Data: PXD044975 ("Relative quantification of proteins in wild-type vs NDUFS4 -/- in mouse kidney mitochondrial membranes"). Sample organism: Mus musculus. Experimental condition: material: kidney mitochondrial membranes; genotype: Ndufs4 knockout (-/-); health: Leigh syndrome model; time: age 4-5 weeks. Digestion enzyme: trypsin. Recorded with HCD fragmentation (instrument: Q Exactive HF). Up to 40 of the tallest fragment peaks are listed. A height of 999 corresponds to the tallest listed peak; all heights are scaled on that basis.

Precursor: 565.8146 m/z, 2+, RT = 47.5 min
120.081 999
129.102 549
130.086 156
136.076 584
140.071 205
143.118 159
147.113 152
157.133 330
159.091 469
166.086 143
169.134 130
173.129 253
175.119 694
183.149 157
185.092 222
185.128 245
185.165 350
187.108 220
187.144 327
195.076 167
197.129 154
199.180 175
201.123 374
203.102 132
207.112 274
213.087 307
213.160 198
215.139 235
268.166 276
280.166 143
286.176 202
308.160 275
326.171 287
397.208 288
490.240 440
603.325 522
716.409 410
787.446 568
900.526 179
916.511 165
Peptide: ETIALIWER, near certain, 99%
Modifications: none
Chemical formula: C52H83N13O15
Calculated mass: 1129.6132 Da
Precursor error: +1.3 ppm
Cleavages seen: 6 of 8
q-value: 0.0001
Neutral mass: 1129.615 Da
Termini: one end was not made by the enzyme
Order taken from the database: E1-T2, W7-E8
Interpreted peaks: 175.119 is y1+ | 787.446 is y6+ | 603.325 is y4+ | 159.091 is imm. W | 490.240 is y3+ | 716.409 is y5+ | 213.087 is b2-H2O+ | 397.208 is b4-H2O+ | 326.171 is b3-H2O+ | 268.166 is int(TIA-H2O) | 286.176 is int(TIA) | 900.526 is y7+ | 203.102 is a2+